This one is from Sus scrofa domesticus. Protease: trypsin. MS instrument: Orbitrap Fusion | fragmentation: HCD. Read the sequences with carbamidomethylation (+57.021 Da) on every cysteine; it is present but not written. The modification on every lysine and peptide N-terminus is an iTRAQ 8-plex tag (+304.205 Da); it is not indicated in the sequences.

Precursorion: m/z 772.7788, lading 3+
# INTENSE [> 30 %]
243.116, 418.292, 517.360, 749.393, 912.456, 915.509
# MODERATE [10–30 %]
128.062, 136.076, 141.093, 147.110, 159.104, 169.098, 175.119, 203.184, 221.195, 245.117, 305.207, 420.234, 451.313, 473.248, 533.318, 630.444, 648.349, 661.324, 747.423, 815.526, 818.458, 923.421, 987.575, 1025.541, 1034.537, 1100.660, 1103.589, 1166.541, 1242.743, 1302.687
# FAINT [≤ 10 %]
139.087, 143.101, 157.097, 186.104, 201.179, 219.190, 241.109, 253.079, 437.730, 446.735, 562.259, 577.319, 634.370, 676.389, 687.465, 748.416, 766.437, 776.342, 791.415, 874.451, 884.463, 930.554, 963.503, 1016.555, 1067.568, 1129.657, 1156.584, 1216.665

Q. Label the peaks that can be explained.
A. 175.119 [y(1)], 648.349 [y(5)], 747.423 [y(6)], 818.458 [y(7)], 915.509 [y(8)], 1016.555 [y(9)], 1103.589 [y(10)], 1216.665 [y(11)], 418.292 [b(1)], 517.360 [b(2)], 630.444 [b(3)], 687.465 [b(4)], 815.526 [b(5)], 930.554 [b(6)], 987.575 [b(7)], 1100.660 [b(8)]

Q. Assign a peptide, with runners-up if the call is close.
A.
1. LVIGQN[Deamidated]GILSTPAVSCIIR, near certain, 99%

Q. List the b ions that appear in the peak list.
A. b1, b2, b3, b4, b5, b6, b7 and b8.

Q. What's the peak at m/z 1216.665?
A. The m/z 1216.665 peak is y(11), meaning the last 11 residues (LSTPAVSCIIR), charge 1+.